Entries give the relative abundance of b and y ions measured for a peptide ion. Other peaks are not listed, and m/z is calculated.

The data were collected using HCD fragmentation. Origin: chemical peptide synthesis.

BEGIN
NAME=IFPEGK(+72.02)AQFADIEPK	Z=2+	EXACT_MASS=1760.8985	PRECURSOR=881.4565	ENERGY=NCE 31
{147.113, 984} = y(1), {244.166, 999} = y(2), {261.160, 364} = b(2), {358.213, 65} = b(3), {373.208, 252} = y(3),
{408.219, 12} = b(7)++, {410.216, 49} = y(7)++, {486.292, 163} = y(4), {544.277, 66} = b(5), {581.301, 105} = b(10)++,
{601.319, 110} = y(5), {638.333, 132} = y(11)++, {672.356, 252} = y(6), {695.356, 29} = b(12)++, {751.380, 760} = y(13)++,
{815.430, 65} = b(7), {819.425, 436} = y(7), {824.914, 76} = y(14)++, {943.488, 63} = b(8), {947.483, 404} = y(8),
{1018.520, 432} = y(9), {1161.594, 102} = b(10), {1218.636, 83} = y(10), {1275.658, 270} = y(11), {1389.705, 13} = b(12),
{1404.701, 60} = y(12), {1501.753, 231} = y(13)
END

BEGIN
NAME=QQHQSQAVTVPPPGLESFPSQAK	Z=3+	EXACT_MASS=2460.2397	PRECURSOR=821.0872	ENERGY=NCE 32
{147.113, 196} = y(1), {218.150, 32} = y(2), {257.124, 86} = b(2), {369.170, 78} = b(6)++, {404.688, 278} = b(7)++,
{447.222, 7} = y(8)++, {454.223, 37} = b(8)++, {504.746, 80} = b(9)++, {522.242, 28} = b(4), {530.293, 129} = y(5),
{532.275, 16} = y(10)++, {580.801, 112} = y(11)++, {609.274, 77} = b(5), {629.327, 386} = y(12)++, {677.362, 24} = y(6),
{677.854, 999} = y(13)++, {699.860, 33} = b(13)++, {728.371, 15} = b(14)++, {737.333, 32} = b(6), {764.394, 66} = y(7),
{784.913, 62} = b(15)++, {808.370, 141} = b(7), {893.436, 14} = y(8), {907.438, 128} = b(8), {926.994, 32} = y(18)++,
{1006.520, 18} = y(9), {1008.486, 114} = b(9), {1063.542, 77} = y(10), {1107.554, 75} = b(10), {1160.595, 143} = y(11),
{1257.647, 83} = y(12), {1354.700, 326} = y(13), {1455.734, 49} = b(14)
END

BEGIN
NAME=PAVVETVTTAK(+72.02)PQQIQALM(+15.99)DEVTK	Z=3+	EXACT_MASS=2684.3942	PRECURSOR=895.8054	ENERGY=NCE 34
{147.113, 999} = y(1), {169.097, 801} = b(2), {248.160, 541} = y(2), {268.166, 959} = b(3), {347.229, 229} = y(3),
{367.234, 466} = b(4), {476.271, 333} = y(4), {496.277, 503} = b(5), {597.324, 374} = b(6), {696.393, 327} = b(7),
{738.334, 407} = y(6), {758.887, 585} = y(13)++, {851.418, 442} = y(7), {922.455, 416} = y(8), {1050.514, 575} = y(9),
{1163.598, 423} = y(10), {1291.656, 441} = y(11), {1516.768, 599} = y(13)
END

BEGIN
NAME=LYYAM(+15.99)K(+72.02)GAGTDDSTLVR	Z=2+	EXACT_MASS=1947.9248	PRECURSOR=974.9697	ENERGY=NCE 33
{175.119, 166} = y(1), {274.187, 50} = y(2), {277.155, 332} = b(2), {387.271, 29} = y(3), {440.218, 158} = b(3),
{488.319, 42} = y(4), {511.255, 82} = b(4), {575.351, 279} = y(5), {630.284, 41} = b(11)++, {646.328, 42} = y(12)++,
{658.291, 34} = b(5), {690.378, 179} = y(6), {719.846, 21} = y(13)++, {805.405, 114} = y(7), {858.407, 20} = b(6),
{906.453, 89} = y(8), {915.428, 12} = b(7), {963.474, 526} = y(9), {1034.511, 272} = y(10), {1091.533, 999} = y(11),
{1291.649, 457} = y(12), {1438.684, 78} = y(13), {1509.721, 81} = y(14), {1672.785, 16} = y(15)
END

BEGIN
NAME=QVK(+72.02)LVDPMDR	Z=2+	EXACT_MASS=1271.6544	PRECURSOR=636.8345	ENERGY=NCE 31
{175.119, 346} = y(1), {228.134, 157} = b(2), {290.146, 40} = y(2), {421.186, 7} = y(3), {423.213, 16} = y(7)++,
{428.250, 219} = b(3), {492.265, 4} = b(8)++, {518.239, 999} = y(4), {541.334, 14} = b(4), {633.266, 234} = y(5),
{640.403, 14} = b(5), {732.334, 315} = y(6), {755.430, 13} = b(6), {845.419, 306} = y(7), {1045.535, 265} = y(8)
END